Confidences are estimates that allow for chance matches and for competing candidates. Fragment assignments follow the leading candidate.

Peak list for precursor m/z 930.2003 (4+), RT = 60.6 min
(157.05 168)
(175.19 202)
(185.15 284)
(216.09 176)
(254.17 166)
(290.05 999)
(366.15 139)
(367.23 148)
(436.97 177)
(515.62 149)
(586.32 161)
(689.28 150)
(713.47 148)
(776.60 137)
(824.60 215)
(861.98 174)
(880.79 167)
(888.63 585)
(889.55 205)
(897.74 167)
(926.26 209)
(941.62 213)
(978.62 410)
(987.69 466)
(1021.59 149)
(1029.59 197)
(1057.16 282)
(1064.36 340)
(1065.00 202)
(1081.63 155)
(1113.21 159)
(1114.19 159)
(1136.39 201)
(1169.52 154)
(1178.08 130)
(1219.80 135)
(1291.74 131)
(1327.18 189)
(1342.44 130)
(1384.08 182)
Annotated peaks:
290.05	y3 +PSS
436.97	y4 +F
366.15	b3 +VEH
824.60	b17^2
888.63	b18^2 +Q
987.69	b20^2 +PT
1064.36	b22^2 +PG
1113.21	b23^2 +P
978.62	b20-H2O^2
Interpretation: VEHPNGTGVLGPHSPPAQPTPGPPDNTLQETGTFPSS - low
Precursor neutral mass: 3716.772 Da

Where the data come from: The sample analysed here came from Homo sapiens. Experimental condition: strain: HEK; material: cell lysate; extract: GFP-Trap immunoprecipitation, on-bead trypsin/LysC digest; time: 2 days after transfection. Digestion protease: trypsin. Instrument: Orbitrap Fusion (fragmentation by HCD). Fragments were measured at unit resolution, so match them within 0.5 m/z.